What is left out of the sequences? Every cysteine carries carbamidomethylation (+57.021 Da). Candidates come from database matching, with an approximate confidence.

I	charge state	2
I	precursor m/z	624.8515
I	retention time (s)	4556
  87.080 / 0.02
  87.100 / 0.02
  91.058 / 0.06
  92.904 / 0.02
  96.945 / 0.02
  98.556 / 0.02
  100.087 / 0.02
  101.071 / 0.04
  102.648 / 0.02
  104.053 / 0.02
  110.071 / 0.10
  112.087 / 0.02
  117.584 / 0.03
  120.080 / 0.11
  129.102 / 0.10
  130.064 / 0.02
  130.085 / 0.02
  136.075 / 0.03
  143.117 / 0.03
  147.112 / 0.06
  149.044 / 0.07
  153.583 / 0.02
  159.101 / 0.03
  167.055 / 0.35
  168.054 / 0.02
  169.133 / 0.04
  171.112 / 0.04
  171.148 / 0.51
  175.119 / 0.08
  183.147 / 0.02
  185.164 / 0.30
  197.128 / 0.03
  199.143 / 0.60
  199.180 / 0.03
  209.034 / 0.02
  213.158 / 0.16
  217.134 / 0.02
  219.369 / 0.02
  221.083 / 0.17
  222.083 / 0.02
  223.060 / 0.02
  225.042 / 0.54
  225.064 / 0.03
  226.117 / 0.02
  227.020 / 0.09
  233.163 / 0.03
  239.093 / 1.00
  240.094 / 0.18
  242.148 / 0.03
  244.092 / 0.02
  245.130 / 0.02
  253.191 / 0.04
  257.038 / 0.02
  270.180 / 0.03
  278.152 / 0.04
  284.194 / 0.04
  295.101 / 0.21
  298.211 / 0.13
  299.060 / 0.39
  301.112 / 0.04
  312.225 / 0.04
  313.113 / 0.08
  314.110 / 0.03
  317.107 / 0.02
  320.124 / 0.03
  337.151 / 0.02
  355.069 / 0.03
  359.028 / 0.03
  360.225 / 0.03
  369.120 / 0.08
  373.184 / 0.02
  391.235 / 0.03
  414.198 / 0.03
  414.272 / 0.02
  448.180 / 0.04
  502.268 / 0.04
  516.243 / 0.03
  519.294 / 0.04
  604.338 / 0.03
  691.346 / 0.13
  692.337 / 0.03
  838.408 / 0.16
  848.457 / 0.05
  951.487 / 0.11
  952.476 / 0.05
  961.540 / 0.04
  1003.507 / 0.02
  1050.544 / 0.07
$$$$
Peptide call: VVVLFGDQLMK
Confidence: almost certain
Mods: none | Elemental formula: C58H97N13O15S | Calculated monoisotopic mass: 1247.6948 Da | Share of listed intensity explained: 31% | Bonds covered: 8 of 10 | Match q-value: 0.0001 | Protein: Peptide chain release factor 3 (prfC, A0A0K2GBV2) | Taxon: Nitrospira moscoviensis | Observed mass: 1247.688 Da
Peak labels: 101.071 -> imm. Q, 104.053 -> imm. M, 120.080 -> imm. F, 129.102 -> y1-H2O, 130.085 -> y1-NH3, 147.112 -> y1, 171.148 -> a2, 199.143 -> b2, 278.152 -> y2, 298.211 -> b3, 301.112 -> internal GDQ, 312.225 -> internal VVL, 320.124 -> internal FGD, 360.225 -> internal VLF, 391.235 -> y3, 414.198 -> internal GDQL, 448.180 -> internal FGDQ, 502.268 -> y4-NH3, 519.294 -> y4, 691.346 -> y6, 838.408 -> y7, 951.487 -> y8

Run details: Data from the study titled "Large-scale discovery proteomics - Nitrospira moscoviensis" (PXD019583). The sample is from Nitrospira moscoviensis. Experimental condition: run type: fraction series; strain: M-1; genome: NZ_CP011801.1; material: cells; medium: NOB mineral salts medium with nitrite; setting: membrane bioreactor, steady state; extract: soluble protein fraction, high pH reversed-phase fractionated; fraction: high pH fraction 7. The peptides result from digestion with trypsin. Analysis was carried out on Q Exactive.